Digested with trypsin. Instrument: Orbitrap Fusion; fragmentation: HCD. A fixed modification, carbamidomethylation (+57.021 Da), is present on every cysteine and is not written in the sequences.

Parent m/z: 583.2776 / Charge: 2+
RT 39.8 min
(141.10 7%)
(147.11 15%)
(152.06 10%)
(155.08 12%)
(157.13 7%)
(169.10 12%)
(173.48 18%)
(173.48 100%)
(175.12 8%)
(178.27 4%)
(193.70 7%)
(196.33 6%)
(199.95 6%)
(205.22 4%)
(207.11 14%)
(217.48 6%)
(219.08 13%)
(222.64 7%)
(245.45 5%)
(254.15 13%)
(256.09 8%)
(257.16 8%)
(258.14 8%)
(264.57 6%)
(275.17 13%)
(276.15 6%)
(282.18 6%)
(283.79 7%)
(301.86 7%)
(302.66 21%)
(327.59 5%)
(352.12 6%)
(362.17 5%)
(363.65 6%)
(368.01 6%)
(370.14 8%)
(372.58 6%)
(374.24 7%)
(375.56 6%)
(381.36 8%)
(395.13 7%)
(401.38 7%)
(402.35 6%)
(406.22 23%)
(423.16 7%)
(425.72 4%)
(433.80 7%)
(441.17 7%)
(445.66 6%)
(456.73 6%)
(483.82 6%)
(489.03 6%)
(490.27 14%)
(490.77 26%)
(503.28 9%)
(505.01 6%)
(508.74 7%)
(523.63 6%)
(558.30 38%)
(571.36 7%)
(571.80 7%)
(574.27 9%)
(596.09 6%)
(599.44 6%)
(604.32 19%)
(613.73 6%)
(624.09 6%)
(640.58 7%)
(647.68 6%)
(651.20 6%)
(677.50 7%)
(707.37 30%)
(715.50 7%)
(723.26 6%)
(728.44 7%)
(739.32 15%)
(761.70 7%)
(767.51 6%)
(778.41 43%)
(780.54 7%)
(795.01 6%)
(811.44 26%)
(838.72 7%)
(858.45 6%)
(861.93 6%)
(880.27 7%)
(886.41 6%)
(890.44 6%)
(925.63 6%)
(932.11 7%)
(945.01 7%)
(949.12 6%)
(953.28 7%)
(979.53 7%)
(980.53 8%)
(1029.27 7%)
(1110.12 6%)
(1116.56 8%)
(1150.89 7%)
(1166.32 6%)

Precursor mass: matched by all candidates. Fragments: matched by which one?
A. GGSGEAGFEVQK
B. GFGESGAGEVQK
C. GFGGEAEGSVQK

GGSGEAGFEVQK, option A. Count of matched b and y ions: 6 for A, 4 for B and 3 for C.

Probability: 99%
Ions assigned: 147.11 -> y_1, 257.16 -> y_2-H2O, 258.14 -> y_2-NH3, 275.17 -> y_2, 370.14 -> b_5-H2O, 374.24 -> y_3, 441.17 -> b_6-H2O, 503.28 -> y_4, 574.27 -> parent-H2O(2+), 707.37 -> y_6, 778.41 -> y_7